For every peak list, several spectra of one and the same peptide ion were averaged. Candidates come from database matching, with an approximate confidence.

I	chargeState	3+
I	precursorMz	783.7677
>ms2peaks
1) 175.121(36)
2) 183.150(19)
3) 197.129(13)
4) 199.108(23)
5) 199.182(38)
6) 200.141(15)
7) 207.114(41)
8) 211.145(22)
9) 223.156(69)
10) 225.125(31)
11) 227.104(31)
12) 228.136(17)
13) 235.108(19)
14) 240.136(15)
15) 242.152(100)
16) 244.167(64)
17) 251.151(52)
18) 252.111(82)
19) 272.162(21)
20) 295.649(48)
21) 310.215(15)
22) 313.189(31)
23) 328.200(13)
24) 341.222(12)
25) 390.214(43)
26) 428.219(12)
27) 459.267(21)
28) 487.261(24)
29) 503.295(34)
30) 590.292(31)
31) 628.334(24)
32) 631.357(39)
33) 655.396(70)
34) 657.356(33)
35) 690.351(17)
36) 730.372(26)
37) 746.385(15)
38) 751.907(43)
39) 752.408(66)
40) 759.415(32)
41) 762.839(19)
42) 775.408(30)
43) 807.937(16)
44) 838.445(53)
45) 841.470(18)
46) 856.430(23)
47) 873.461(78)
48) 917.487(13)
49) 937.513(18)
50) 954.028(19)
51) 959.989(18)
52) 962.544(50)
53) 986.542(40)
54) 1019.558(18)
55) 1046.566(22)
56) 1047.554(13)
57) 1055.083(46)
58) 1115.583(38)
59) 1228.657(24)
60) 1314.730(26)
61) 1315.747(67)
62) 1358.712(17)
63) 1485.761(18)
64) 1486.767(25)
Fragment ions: [(175.12, "y1 +R"), (390.21, "y3 +SQ"), (503.30, "y4 +L"), (631.36, "y5 +Q"), (759.42, "y6 +Q"), (873.46, "y7 +N"), (986.54, "y8 +I"), (1115.58, "y9 +E"), (1228.66, "y10 +L"), (1485.76, "y12 +QE"), (242.15, "b2 +IQ"), (313.19, "b3 +A"), (856.43, "y7-17"), (225.13, "b2-17"), (310.22, "int. PLV"), (1486.77, "y12 M+1")]
Peptide matches: {"IQANPLVKQELEINQQLSQR": "99%"}
Mods: none; Formula: C101H173N31O33; Explained intensity: 29%; Bond coverage: 12 of 19; From protein: Mechanosensitive channel MscK (mscK, P77338); Residues whose order the peaks leave open: I1-Q2, N4-K8, Q9-E10, S18-Q19

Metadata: Source organism: Escherichia coli. Frag. method: HCD.